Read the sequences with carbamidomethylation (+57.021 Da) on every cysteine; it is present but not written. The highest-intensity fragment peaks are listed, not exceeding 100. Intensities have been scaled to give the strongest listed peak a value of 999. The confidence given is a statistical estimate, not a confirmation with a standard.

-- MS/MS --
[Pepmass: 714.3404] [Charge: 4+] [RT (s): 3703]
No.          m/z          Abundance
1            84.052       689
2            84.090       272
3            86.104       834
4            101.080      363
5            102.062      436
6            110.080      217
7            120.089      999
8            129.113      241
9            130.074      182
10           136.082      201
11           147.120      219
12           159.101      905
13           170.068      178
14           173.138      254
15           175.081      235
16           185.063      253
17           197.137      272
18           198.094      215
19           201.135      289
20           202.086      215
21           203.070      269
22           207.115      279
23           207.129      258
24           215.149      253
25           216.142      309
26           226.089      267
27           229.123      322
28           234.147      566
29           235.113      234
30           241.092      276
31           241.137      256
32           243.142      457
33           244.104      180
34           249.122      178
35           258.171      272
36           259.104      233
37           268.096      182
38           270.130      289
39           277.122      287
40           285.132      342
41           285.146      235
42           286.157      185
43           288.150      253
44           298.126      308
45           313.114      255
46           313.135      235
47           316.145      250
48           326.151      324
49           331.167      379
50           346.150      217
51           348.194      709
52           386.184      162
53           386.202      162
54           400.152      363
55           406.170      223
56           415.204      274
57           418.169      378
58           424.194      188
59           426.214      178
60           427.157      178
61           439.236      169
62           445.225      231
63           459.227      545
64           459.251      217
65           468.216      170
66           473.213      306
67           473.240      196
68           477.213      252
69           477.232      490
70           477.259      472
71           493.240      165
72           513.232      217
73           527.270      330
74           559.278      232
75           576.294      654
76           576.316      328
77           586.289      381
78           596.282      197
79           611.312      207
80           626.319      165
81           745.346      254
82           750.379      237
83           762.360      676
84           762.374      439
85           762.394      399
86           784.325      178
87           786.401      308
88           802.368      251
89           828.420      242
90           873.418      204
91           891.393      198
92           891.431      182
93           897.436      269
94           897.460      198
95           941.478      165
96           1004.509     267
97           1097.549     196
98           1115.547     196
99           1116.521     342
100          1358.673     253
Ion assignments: b2 = 203.070; y2 = 234.147; b3-H2O = 313.114; y3-NH3 = 331.167; y3 = 348.194; int THF = 386.184; b4-H2O = 400.152; int LSTH = 439.236; y4-H2O = 459.227; y4 = 477.232; b5-H2O = 513.232; y5-NH3 = 559.278; y5 = 576.294; b6-H2O = 626.319; y6-NH3 = 745.346; y6 = 762.374; y7-H2O = 873.418; y7 = 891.431; y8 = 1004.509; y9-H2O = 1115.547; b10 = 1116.521; b12 = 1358.673
Putative IDs:
#1 DSQSLLSTHFLESFEELEWVENSK [90%]
Modified residues: none | Molecular formula: C127H188N30O45 | Theoretical neutral mass: 2853.3345 Da | Precursor mass error: -0.7 ppm | Matched intensity: 24% | Residues whose order the peaks leave open: D1-S2, Q3-F10, L11-E12, S13-E16, S23-K24

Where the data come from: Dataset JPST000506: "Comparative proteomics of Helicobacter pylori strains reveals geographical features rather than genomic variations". The sample: organism: Helicobacter pylori. Digest: trypsin.